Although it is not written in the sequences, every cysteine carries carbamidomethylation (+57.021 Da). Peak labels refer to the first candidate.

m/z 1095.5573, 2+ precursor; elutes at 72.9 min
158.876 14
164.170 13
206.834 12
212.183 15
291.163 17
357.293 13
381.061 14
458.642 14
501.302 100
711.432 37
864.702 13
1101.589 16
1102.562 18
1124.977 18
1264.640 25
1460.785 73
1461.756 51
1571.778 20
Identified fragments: 291.16 (y3), 501.30 (y5), 711.43 (y7), 1101.59 (y10), 1264.64 (y11), 1460.79 (y13), 1571.78 (y14-NH3)
Putative IDs:
1) NGTSIEQPVYFENPIPLSGK, probability 90%
Chemical formula: C99H152N24O32
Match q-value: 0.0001
From protein: Fatty acid synthase subunit beta (ASPBRDRAFT_194025, A0A1L9UV02)
Residues: 1546-1565
Protein's organism: Aspergillus brasiliensis
Order taken from the database: N1-Q7, P8-V9, F11-N13, P14-I15, P16-L17, S18-K20

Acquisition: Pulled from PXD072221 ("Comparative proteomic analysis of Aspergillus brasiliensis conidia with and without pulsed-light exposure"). Material from Aspergillus brasiliensis CBS 101740 was analysed. Sample details: strain: CBS 101740; material: conidia; treatment: untreated control; dose: 0 J/cm2. Digested with trypsin. Instrument | Q Exactive HF.